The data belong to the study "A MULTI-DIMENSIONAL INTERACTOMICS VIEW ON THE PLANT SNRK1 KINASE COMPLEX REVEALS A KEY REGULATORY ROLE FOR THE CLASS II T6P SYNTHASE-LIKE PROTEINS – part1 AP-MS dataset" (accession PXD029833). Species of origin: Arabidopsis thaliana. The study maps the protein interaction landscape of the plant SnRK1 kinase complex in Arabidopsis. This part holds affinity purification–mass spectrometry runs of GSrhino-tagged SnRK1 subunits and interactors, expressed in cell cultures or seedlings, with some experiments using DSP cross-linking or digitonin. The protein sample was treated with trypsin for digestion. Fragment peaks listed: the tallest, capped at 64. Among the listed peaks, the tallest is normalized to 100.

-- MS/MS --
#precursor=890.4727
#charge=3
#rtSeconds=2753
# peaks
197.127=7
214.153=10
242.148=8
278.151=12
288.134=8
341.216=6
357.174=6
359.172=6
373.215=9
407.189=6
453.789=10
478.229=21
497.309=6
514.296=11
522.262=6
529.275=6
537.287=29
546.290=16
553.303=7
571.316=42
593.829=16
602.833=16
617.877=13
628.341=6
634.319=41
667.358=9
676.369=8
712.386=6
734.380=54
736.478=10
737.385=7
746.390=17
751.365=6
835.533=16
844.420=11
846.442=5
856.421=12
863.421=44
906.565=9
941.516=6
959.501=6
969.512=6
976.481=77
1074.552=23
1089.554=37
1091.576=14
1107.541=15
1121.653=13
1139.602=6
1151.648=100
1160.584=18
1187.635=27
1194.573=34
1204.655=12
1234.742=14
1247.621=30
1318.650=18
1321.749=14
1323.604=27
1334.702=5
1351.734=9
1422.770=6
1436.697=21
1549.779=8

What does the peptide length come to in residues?
Residues: 25.

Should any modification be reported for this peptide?
No reportable modification.

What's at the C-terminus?
K = lysine.

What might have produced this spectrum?
QLVTQGHVLDLFASALDQVGVAEMK
Chance of being right: 99%

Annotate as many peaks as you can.
- y9, 976.481
- y6, 634.319
- y10, 1089.554
- y12, 1247.621
- b10-H2O^2, 537.287
- b11-NH3, 1187.635
- b10-NH3, 1074.552
- y4, 478.229
- y13, 1318.650
- y11, 1160.584
- b7-H2O, 746.390
- b11^2, 602.833
- b10^2, 546.290
- b11-H2O^2, 593.829
- b10, 1091.576
- y2, 278.151
- b11, 1204.655
- y8-NH3, 844.420
- a2, 214.153
- b12, 1351.734
- b12-H2O^2, 667.358
- b12^2, 676.369
- b2, 242.148
- b3, 341.216
- b13, 1422.770
- y3, 407.189
- internal-LDQ, 357.174
- b8-NH3, 846.442
- b12-NH3, 1334.702

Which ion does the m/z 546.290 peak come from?
The signal at m/z 546.290 is annotated b10^2: the first 10 residues (QLVTQGHVLD), charge 2+.

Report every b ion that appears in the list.
b2, b3, b10, b11, b12 and b13.